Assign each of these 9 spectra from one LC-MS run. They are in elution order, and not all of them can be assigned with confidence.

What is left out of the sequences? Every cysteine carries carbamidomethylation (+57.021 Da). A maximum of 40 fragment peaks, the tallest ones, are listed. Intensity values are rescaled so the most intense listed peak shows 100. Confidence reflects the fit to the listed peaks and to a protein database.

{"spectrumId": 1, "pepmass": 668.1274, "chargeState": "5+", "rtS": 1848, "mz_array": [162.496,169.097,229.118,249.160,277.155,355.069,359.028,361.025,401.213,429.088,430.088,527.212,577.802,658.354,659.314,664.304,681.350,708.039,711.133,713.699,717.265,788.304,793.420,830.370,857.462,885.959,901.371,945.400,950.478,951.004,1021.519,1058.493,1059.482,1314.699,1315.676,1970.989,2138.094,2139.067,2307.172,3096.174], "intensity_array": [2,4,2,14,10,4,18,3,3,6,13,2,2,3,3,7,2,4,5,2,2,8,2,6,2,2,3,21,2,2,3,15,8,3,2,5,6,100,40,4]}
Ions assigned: 169.10: internal-PA | 527.21: b6-H2O | 681.35: y20 3+ | 713.70: y21 3+ | 717.27: b8 | 788.30: b9 | 857.46: y16 2+ | 885.96: y17 2+ | 950.48: y18 2+ | 1021.52: y20 2+ | 1314.70: y12 | 1970.99: y19 | 2139.07: y21 | 2307.17: y23
Leading candidate: ESEAGAGDAIEPAPAAEGEAAKPEGEATKETPKK (highly likely, 90%)

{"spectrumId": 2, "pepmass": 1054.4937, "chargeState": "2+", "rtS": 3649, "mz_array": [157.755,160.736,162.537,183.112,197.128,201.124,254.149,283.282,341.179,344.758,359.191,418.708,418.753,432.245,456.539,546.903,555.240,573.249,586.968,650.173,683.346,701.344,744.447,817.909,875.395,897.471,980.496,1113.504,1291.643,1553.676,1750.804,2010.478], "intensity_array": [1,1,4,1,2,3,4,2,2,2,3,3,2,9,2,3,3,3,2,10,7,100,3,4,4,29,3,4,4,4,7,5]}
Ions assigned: 183.11: b2-H2O | 197.13: internal-PV | 201.12: b2 | 254.15: b3-H2O | 341.18: b4-H2O | 359.19: b4 | 432.25: y4 | 555.24: internal-PGDGVE | 683.35: y7-H2O | 701.34: y7 | 875.40: y17 2+ | 897.47: y9 | 980.50: y10-H3PO4 | 1553.68: y15
Leading candidate: VTASPVTSGETT[Phospho]PVPGDGVEK (more likely than not, 70%); else VTASPVTS[Phospho]GETTPVPGDGVEK (less likely, 10%); else VTASPVTSGET[Phospho]TPVPGDGVEK (less likely, 5%); else VTASPVT[Phospho]SGETTPVPGDGVEK (less likely, 5%)
Localization is not certain.

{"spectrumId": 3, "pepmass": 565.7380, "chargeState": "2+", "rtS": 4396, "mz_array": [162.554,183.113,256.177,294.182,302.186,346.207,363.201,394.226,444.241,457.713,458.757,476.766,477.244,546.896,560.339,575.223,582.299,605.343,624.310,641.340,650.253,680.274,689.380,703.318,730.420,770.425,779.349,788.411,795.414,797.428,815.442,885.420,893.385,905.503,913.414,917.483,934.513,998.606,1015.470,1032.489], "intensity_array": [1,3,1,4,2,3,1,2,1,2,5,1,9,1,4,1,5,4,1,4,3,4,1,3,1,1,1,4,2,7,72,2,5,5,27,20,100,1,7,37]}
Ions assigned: 294.18: y2 | 363.20: y3-H3PO4 | 477.24: y4-H3PO4 | 575.22: y4 | 605.34: y5-H3PO4 | 703.32: y5 | 885.42: y7-H3PO4
Leading candidate: FS[Phospho]LKNS[Phospho]FK (highly likely, 90%)

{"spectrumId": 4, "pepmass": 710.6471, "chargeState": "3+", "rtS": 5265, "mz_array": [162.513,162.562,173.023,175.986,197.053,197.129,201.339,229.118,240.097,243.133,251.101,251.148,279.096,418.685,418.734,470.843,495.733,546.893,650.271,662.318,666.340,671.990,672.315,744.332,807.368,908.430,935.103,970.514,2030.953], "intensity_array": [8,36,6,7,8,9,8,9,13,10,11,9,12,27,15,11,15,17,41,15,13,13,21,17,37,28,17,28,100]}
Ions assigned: 251.10: a2 | 279.10: b2 | 744.33: b7 | 807.37: y7 | 908.43: y8
Leading candidate: DYLHSAGTIS[Phospho]PTSSLEEDK (about even, 50%); else DYLHSAGT[Phospho]ISPTSSLEEDK (less likely, 5%)
Localization is not certain.

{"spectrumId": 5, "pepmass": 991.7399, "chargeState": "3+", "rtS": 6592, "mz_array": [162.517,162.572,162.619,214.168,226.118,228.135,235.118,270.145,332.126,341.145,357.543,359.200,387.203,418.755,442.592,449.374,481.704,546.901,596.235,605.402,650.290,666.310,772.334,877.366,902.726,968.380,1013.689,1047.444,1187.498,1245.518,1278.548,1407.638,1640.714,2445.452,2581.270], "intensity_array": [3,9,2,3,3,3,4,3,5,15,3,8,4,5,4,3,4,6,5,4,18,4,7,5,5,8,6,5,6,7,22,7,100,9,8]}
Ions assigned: 226.12: internal-PQ | 235.12: internal-PH | 341.15: internal-PQD | 387.20: b4-H3PO4 | 596.24: y5 | 772.33: y14 2+ | 968.38: y8 | 1187.50: y21 2+ | 1278.55: y12 | 1640.71: y15
Leading candidate: GLS[Phospho]FDYTEPQDPHQGGPVGWECSSDK (more likely than not, 75%); else GLSFDYT[Phospho]EPQDPHQGGPVGWECSSDK (less likely, 10%); else GLSFDY[Phospho]TEPQDPHQGGPVGWECSSDK (less likely, 5%)
Localization is not certain.

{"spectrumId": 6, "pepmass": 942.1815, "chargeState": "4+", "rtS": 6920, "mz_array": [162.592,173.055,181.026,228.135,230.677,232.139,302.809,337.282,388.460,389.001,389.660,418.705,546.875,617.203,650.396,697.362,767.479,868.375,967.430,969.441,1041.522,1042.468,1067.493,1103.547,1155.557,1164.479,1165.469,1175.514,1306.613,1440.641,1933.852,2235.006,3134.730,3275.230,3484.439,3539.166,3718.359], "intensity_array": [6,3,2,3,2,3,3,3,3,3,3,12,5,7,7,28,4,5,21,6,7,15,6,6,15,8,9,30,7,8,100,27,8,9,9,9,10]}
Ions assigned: 173.06: b2 | 228.14: internal-IN | 232.14: y2 | 617.20: b6 | 868.38: y15 2+ | 967.43: y17 2+ | 1042.47: b10 | 1067.49: y19 2+ | 1155.56: b11 | 1164.48: y10 | 1175.51: y21 2+ | 1440.64: y12 | 1933.85: y17 | 2235.01: y20
Leading candidate: DGEDAEKPSIINFDTSLPTSHAYLGSDMEEFHGR (highly likely, 90%)

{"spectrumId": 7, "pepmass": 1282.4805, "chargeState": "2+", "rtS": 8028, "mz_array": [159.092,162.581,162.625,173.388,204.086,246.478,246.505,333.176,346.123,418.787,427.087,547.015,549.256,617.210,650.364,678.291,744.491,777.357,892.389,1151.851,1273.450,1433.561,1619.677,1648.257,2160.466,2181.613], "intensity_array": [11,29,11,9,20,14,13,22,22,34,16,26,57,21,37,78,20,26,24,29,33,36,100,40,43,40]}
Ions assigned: 159.09: Imm-W | 333.18: y3 | 346.12: b3 | 549.26: y5 | 678.29: y6 | 777.36: y7 | 892.39: y8 | 1619.68: y14-H3PO4
Leading candidate: TEDGEWEWS[Phospho]DDELDVESEEGK (highly likely, 90%)

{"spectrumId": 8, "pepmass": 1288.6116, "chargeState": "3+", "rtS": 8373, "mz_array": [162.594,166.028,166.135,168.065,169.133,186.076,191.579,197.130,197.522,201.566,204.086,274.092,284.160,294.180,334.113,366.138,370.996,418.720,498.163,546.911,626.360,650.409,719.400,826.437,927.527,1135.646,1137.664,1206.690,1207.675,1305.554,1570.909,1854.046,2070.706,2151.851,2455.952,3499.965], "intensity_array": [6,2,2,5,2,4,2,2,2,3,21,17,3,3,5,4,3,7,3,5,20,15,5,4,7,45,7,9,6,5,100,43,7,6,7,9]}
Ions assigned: 169.13: internal-VP-CO | 197.13: internal-VP | 284.16: internal-PVS | 294.18: internal-PPV | 626.36: y6 | 826.44: y8 | 927.53: y19 2+ | 1135.65: y11 | 1206.69: y12 | 1570.91: y16 | 1854.05: y19
Leading candidate: DFDTSDGAGPTSNDEDSEAVPVSPPVAAPVLAEPPSGIR (about even, 60%)

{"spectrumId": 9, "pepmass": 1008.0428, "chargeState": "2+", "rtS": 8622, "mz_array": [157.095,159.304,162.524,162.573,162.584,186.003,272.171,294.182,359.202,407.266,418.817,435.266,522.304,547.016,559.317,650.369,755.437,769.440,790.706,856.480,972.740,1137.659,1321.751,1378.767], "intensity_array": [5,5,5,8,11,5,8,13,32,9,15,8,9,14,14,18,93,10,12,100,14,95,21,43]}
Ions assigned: 272.17: y2 | 294.18: a3 | 359.20: y3 | 559.32: y5 | 755.44: y7 | 856.48: y8 | 1137.66: y11 | 1321.75: y13 | 1378.77: y14
Leading candidate: [Gln->pyro-Glu]-QPILSDGPSPAITPVSISPR (highly likely, 90%)

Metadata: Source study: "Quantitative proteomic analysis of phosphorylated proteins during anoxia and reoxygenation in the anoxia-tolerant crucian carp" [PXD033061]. The sample comes from Carassius carassius. Recorded for this sample: material: brain; extract: phosphopeptides (TiO2 enrichment). Digestion was done with trypsin. Source instrument: Q Exactive.